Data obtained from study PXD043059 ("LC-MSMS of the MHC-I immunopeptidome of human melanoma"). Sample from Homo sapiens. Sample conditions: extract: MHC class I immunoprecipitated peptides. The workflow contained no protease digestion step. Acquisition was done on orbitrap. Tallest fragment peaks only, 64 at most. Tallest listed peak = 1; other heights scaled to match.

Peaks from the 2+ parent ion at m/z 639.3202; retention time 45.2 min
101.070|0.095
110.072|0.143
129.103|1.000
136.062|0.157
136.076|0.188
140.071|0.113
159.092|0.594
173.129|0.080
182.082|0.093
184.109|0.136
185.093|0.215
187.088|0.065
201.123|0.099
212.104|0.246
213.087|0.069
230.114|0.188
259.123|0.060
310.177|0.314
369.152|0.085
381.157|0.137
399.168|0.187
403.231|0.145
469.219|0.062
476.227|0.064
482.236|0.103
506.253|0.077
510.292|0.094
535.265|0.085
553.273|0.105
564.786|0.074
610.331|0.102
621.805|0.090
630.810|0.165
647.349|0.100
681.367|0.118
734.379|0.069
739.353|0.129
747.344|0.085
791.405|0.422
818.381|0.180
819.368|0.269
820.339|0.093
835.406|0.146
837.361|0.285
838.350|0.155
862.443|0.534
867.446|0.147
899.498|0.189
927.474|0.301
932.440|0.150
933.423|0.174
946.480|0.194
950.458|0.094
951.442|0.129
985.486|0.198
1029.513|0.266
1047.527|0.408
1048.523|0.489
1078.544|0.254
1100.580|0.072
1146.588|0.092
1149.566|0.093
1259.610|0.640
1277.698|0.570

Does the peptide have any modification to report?
No reportable modification.

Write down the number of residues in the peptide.
Number of residues: 11.

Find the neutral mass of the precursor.
Computed: 1276.626 Da. Method: (m/z − 1.00728) × 2.

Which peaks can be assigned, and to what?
[(182.082, "y1"), (310.177, "y2"), (510.292, "y4"), (647.349, "y5"), (734.379, "y6"), (791.405, "y7"), (862.443, "y8"), (1048.523, "y9"), (1149.566, "y10"), (230.114, "b2"), (212.104, "b2-H2O"), (213.087, "b2-NH3"), (399.168, "b3-NH3"), (469.219, "b4-H2O"), (837.361, "b8-H2O"), (838.350, "b8-NH3"), (950.458, "b9-H2O"), (951.442, "b9-NH3"), (1078.544, "b10-H2O"), (101.070, "a1"), (630.810, "precursor-NH3^2"), (173.129, "internal-SL-CO"), (201.123, "internal-SL"), (369.152, "internal-GSHS"), (110.072, "immonium H"), (136.076, "immonium Y"), (159.092, "immonium W")]

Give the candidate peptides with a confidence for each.
QTWAGSHSLKY (confident)

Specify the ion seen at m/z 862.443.
Peak m/z 862.443 -> y8: the last 8 residues (AGSHSLKY), charge 1+.